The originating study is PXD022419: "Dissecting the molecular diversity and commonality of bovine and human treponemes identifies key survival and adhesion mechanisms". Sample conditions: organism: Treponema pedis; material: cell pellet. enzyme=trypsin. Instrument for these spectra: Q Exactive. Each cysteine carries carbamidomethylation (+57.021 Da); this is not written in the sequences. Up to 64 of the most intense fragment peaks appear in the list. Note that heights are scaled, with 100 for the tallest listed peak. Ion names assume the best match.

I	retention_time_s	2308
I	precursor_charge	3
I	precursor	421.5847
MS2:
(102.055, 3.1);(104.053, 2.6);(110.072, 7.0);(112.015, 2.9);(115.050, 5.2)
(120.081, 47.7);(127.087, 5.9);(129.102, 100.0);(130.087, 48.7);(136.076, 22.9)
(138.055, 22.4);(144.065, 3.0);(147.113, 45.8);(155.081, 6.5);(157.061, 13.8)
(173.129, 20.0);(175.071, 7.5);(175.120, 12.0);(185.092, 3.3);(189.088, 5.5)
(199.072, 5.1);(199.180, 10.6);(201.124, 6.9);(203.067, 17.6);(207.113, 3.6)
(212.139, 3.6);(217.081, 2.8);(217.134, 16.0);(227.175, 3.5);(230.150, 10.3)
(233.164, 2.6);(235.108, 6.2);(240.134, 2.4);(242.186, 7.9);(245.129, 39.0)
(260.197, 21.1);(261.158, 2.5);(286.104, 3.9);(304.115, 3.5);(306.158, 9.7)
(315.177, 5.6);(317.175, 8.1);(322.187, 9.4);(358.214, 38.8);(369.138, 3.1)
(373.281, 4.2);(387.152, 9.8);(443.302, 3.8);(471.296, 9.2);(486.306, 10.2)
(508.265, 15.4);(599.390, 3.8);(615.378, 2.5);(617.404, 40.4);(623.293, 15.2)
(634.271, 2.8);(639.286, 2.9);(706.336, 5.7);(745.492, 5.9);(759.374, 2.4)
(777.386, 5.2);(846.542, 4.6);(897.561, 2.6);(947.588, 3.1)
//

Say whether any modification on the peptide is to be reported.
No, none.

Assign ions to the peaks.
[(147.113, "y1+"), (260.197, "y2+"), (373.281, "y3+"), (617.404, "y5+"), (745.492, "y6+"), (846.542, "y7+"), (947.588, "y8+"), (201.124, "b2+"), (129.102, "y1-H2O+"), (130.087, "y1-NH3+"), (242.186, "y2-H2O+"), (173.129, "a2+"), (286.104, "int. SDT-H2O"), (304.115, "int. SDT"), (358.214, "int. PFL"), (471.296, "int. PFLL"), (486.306, "int. KPFL"), (120.081, "immonium F")]

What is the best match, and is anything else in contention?
LSDTTKPFLLK (confidence 99%)

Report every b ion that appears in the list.
b2.

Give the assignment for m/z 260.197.
m/z 260.197: y2+, the last 2 residues (LK), charge 1+.

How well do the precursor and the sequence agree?
By calculation the m/z is 421.5833, which means an error of +3.2 ppm.

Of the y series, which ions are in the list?
y1, y2, y3, y5, y6, y7 and y8.